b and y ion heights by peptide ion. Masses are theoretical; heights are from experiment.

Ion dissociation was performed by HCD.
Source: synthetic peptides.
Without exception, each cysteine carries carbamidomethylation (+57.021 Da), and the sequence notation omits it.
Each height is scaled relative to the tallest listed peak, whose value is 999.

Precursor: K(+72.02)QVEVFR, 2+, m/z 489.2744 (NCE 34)
175.119=174 [y1]
322.187=118 [y2]
329.182=270 [b2]
402.219=5 [b6(2+)]
421.256=176 [y3]
428.250=58 [b3]
550.298=333 [y4]
557.293=16 [b4]
649.367=999 [y5]
777.425=388 [y6]

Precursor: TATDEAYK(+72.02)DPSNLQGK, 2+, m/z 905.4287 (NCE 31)
147.113=129 [y1]
173.092=302 [b2]
204.134=235 [y2]
274.140=43 [b3]
332.193=108 [y3]
389.167=66 [b4]
445.277=61 [y4]
534.230=24 [b9(2+)]
559.320=219 [y5]
589.246=234 [b6]
626.272=29 [b11(2+)]
743.405=999 [y7]
858.432=213 [y8]
1058.548=331 [y9]
1067.453=27 [b9]
1221.611=79 [y10]
1478.665=42 [b13]
1606.723=32 [b14]

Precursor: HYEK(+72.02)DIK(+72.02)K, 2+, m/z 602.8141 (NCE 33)
147.113=641 [y1]
301.130=876 [b2]
347.229=999 [y2]
430.172=151 [b3]
460.313=457 [y3]
575.340=161 [y4]
630.288=198 [b4]
745.315=925 [b5]
775.456=247 [y5]
858.399=747 [b6]
904.499=701 [y6]
1058.515=236 [b7]
1067.562=939 [y7]

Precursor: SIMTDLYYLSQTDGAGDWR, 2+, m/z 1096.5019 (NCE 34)
175.119=204 [y1]
201.123=218 [b2]
332.164=59 [b3]
361.198=999 [y2]
433.212=38 [b4]
476.225=22 [y3]
503.223=24 [y9(2+)]
533.247=46 [y4]
548.238=44 [b5]
661.305=404 [y6]
776.332=65 [y7]
877.380=88 [y8]
1005.438=62 [y9]
1092.470=363 [y10]
1205.555=258 [y11]
1368.618=320 [y12]
1531.681=158 [y13]
1531.698=158 [b13]
1644.765=35 [y14]

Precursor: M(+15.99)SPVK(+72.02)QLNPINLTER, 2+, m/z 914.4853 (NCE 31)
175.119=575 [y1]
235.075=166 [b2]
304.162=53 [y2]
332.127=21 [b3]
405.209=279 [y3]
421.740=68 [y7(2+)]
431.196=187 [b4]
518.293=98 [y4]
599.333=15 [y10(2+)]
631.312=130 [b5]
632.336=366 [y5]
745.420=71 [y6]
797.452=401 [y13(2+)]
827.429=31 [b14(2+)]
842.473=999 [y7]
872.455=41 [b7]
956.516=495 [y8]
986.498=210 [b8]
1069.600=435 [y9]
1083.550=99 [b9]
1197.659=345 [y10]
1397.775=286 [y11]
1496.843=50 [y12]
1593.896=81 [y13]

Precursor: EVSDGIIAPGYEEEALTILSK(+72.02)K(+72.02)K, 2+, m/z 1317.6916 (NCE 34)
147.113=32 [y1]
229.118=135 [b2]
316.150=68 [b3]
347.229=445 [y2]
431.177=83 [b4]
488.199=335 [b5]
547.345=270 [y3]
601.283=567 [b6]
634.377=583 [y4]
714.367=140 [b7]
747.461=632 [y5]
785.404=74 [b8]
860.545=336 [y6]
925.493=158 [y15(2+)]
961.012=64 [y16(2+)]
961.593=583 [y7]
1074.677=283 [y8]
1145.714=277 [y9]
1274.757=175 [y10]
1403.799=180 [y11]
1532.842=152 [y12]
1695.905=36 [y13]
1752.927=129 [y14]
1849.979=999 [y15]
1921.016=226 [y16]

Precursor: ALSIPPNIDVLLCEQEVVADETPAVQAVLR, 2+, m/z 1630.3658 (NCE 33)
175.119=255 [y1]
185.128=223 [b2]
272.160=341 [b3]
288.203=169 [y2]
387.271=89 [y3]
458.309=161 [y4]
586.367=216 [y5]
685.436=62 [y6]
853.525=999 [y8]
954.573=343 [y9]
1083.616=676 [y10]
1198.643=314 [y11]
1269.680=692 [y12]
1368.748=517 [y13]
1438.247=978 [y26(2+)]
1467.817=300 [y14]
1596.859=188 [y15]
1724.918=173 [y16]

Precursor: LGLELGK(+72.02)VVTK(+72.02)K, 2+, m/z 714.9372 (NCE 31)
147.113=194 [y1]
171.113=381 [b2]
284.197=277 [b3]
347.229=217 [y2]
413.239=409 [b4]
423.768=8 [y6(2+)]
441.768=4 [b8(2+)]
448.277=535 [y3]
452.279=14 [y7(2+)]
508.821=37 [y8(2+)]
526.324=53 [b5]
547.345=360 [y4]
573.342=8 [y9(2+)]
583.345=9 [b6]
629.884=19 [y10(2+)]
646.413=279 [y5]
658.395=1 [y11(2+)]
783.461=38 [b7]
846.529=157 [y6]
882.529=54 [b8]
903.551=999 [y7]
981.598=32 [b9]
1016.635=502 [y8]
1082.646=2 [b10]
1145.678=256 [y9]
1258.762=24 [y10]
1282.762=6 [b11]
1315.783=89 [y11]

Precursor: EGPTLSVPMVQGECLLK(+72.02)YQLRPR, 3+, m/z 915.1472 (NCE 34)
175.119=999 [y1]
187.071=191 [b2]
272.172=741 [y2]
802.932=383 [y12(2+)]
832.479=208 [y6]
1258.763=141 [y9]

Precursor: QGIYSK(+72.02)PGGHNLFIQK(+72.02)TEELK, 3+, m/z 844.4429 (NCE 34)
147.113=194 [y1]
186.087=417 [b2]
260.197=287 [y2]
299.171=427 [b3]
389.239=85 [y3]
462.235=26 [b4]
518.282=100 [y4]
549.267=35 [b5]
549.272=35 [b10(2+)]
619.330=269 [y5]
786.425=32 [y12(2+)]
814.936=40 [y13(2+)]
819.446=238 [y6]
843.446=26 [y14(2+)]
856.941=28 [b15(2+)]
891.973=999 [y15(2+)]
947.504=339 [y7]
992.031=115 [y16(2+)]
1035.547=119 [y17(2+)]
1060.589=340 [y8]
1117.079=92 [y18(2+)]
1202.131=41 [y20(2+)]
1207.657=436 [y9]
1320.741=197 [y10]
1434.784=184 [y11]
1571.843=29 [y12]
1685.886=34 [y14]
1782.938=164 [y15]

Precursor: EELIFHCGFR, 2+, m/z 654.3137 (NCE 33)
175.119=158 [y1]
259.092=519 [b2]
322.187=17 [y2]
338.653=163 [y5(2+)]
372.177=263 [b3]
379.209=92 [y3]
412.187=147 [y6(2+)]
468.729=84 [y7(2+)]
485.261=18 [b4]
525.271=71 [y8(2+)]
539.240=281 [y4]
589.792=34 [y9(2+)]
632.329=21 [b5]
676.298=478 [y5]
769.388=13 [b6]
823.367=999 [y6]
936.451=347 [y7]
1049.535=190 [y8]
1178.578=14 [y9]

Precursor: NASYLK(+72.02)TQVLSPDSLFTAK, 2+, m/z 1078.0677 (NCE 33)
147.113=210 [y1]
186.087=489 [b2]
218.150=166 [y2]
273.119=210 [b3]
319.198=396 [y3]
436.183=160 [b4]
466.266=477 [y4]
549.267=222 [b5]
579.350=147 [y5]
666.382=411 [y6]
749.383=116 [b6]
781.409=69 [y7]
850.430=48 [b7]
878.462=999 [y8]
965.494=898 [y9]
1077.557=269 [b9]
1078.578=754 [y10]
1177.646=391 [y11]
1305.705=108 [y12]
1406.753=442 [y13]
1606.869=185 [y14]
1719.953=67 [y15]

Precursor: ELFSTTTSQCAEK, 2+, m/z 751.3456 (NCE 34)
147.113=571 [y1]
243.134=999 [b2]
276.155=201 [y2]
390.202=132 [b3]
507.223=352 [y4]
635.282=135 [y5]
679.330=374 [b6]
722.314=494 [y6]
823.361=897 [y7]
924.409=934 [y8]
1025.457=609 [y9]
1112.489=986 [y10]
1259.557=507 [y11]